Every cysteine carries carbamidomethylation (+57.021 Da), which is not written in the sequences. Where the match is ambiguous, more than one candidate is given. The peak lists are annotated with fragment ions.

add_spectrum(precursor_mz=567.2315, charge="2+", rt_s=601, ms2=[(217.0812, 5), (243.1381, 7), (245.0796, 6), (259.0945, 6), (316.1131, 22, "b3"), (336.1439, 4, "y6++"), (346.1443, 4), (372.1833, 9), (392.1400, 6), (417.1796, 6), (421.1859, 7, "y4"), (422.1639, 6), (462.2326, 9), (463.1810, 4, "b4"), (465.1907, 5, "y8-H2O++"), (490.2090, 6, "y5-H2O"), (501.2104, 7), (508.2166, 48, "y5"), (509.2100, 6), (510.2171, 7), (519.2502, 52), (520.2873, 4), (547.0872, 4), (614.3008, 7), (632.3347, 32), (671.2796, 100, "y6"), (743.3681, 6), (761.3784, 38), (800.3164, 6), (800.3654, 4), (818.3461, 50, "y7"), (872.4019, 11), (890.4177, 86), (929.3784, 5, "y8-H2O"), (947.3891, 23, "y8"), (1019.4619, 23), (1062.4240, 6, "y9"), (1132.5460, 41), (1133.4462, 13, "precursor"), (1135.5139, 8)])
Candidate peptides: {"ADEFYSCGGK": "secure, 99%"}
Molecular formula: C48H68N12O18S | Monoisotopic mass: 1132.4495 Da | Backbone bonds with an ion: 6 of 9 | Protein: Beta-phosphoglucomutase family hydrolase (Amuc_1649, B2UM24) | Neutral mass: 1132.448 Da
Another precursor seems to contribute: IEEELGESAR (2+, m/z 566.78): y4 = 462.23 | y5 = 519.25 | b5 = 614.30 | y6 = 632.33 | y7 = 761.38 | b7 = 800.37 | y8 = 890.42 | y9 = 1019.46

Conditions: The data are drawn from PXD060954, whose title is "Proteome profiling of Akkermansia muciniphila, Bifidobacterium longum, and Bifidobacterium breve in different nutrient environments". The sample derives from Akkermansia muciniphila ATCC BAA-835. Conditions of this sample: strain: ATCC BAA-835; treatment: monoculture; medium: BHI base medium; material: cell pellet; time: 24 h. Enzyme used for proteolysis: trypsin. For these measurements the instrument was timsTOF Pro.